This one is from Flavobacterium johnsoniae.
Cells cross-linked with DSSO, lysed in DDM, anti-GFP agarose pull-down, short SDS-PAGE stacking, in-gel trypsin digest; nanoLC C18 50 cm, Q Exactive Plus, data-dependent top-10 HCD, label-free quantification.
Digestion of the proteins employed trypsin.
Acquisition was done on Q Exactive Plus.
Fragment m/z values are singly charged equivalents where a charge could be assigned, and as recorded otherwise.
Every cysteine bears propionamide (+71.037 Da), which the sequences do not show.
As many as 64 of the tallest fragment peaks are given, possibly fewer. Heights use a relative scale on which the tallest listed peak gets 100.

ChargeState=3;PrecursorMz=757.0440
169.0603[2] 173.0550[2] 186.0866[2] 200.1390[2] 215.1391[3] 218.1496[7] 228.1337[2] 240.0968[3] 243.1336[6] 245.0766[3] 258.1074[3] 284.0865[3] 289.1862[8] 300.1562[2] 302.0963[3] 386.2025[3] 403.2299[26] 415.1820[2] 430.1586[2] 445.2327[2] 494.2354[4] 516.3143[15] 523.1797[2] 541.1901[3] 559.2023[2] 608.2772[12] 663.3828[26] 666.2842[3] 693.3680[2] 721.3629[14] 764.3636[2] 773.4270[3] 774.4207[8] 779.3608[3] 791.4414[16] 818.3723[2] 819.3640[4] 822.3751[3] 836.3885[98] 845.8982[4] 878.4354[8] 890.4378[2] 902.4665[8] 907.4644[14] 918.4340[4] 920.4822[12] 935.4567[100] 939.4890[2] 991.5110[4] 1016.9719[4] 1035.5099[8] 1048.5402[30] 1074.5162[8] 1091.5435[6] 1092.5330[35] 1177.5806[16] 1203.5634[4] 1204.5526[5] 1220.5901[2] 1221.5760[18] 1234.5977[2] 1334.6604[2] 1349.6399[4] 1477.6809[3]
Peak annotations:
y3-NH3: 386.20
y3: 403.23
y4: 516.31
y5: 663.38
y6-H2O: 773.43
y6-NH3: 774.42
y6: 791.44
y7-H2O: 902.47
y7: 920.48
b12: 1477.68
Candidate: AFKNQEYSDHKEQFLVER picked at isotope +1
Posterior probability: 0.90
Theoretical neutral mass: 2267.0971 Da; Order not shown by the fragments: A1-K11, V16-R18